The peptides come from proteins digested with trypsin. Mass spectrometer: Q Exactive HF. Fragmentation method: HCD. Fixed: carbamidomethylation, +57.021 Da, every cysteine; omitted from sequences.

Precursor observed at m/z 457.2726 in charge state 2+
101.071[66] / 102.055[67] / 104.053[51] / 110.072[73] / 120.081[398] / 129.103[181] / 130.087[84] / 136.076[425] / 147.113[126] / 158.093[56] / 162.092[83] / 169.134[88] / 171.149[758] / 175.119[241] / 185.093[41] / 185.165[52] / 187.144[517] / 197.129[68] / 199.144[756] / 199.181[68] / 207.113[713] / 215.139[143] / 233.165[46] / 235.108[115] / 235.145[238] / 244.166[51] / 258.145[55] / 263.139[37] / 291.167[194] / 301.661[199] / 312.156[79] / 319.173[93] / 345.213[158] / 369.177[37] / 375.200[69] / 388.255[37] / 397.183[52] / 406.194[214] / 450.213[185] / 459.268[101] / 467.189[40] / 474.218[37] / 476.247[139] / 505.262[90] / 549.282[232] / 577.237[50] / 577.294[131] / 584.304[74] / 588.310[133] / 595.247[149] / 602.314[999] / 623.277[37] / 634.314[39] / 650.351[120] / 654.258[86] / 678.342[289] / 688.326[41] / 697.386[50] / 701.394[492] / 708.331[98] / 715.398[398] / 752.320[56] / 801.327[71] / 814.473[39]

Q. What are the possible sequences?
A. VVIPVDGSK
Probability: 99%
Other possibilities: none

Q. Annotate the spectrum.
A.
* 129.103 = y1-H2O
* 130.087 = y1-NH3
* 147.113 = y1
* 171.149 = a2
* 199.144 = b2
* 291.167 = y3
* 301.661 = y6^2
* 312.156 = internal PVD
* 369.177 = internal PVDG
* 406.194 = y4
* 505.262 = y5
* 584.304 = y6-H2O
* 602.314 = y6
* 697.386 = y7-H2O
* 715.398 = y7
* 814.473 = y8